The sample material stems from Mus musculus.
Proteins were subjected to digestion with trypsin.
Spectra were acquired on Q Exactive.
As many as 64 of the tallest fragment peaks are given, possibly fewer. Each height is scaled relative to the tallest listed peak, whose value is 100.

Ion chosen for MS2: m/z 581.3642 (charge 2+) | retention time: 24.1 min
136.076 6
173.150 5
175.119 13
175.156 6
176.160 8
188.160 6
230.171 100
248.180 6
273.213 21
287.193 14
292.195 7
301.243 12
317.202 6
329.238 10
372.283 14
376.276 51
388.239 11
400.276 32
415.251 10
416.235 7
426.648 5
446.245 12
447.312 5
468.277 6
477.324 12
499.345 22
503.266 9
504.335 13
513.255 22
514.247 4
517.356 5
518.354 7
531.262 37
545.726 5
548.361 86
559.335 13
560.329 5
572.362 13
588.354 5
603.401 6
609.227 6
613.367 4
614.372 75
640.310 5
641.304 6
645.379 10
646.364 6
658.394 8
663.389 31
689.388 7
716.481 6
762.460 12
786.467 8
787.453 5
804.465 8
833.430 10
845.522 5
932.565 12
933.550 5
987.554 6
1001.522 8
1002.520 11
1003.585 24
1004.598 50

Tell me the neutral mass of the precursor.
Take the m/z, subtract 1.00728, multiply what remains by 2, and you get 1160.714 Da.

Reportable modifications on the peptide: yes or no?
Yes, specifically a TMT 6/10/11-plex tag on the N-terminus, deamidation on N4 and a TMT 6/10/11-plex tag on K7.

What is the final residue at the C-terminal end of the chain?
Residue: lysine (K).

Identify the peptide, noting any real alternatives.
(tmt)-GIVN(deam)ATK(tmt) (high)

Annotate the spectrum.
{"intact tag": 230.17, "b1": 287.19, "a2": 372.28, "y1": 376.28, "b2": 400.28, "y2": 477.32, "b3": 499.35, "y3": 548.36, "precursor-H2O^2": 572.36, "b4": 614.37, "y4-H2O": 645.38, "y4-NH3": 646.36, "y4": 663.39, "y5": 762.46}

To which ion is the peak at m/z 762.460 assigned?
Identity of m/z 762.460: y5 - the last 5 residues (VNATK), charge 1+.

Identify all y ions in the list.
y1, y2, y3, y4 and y5.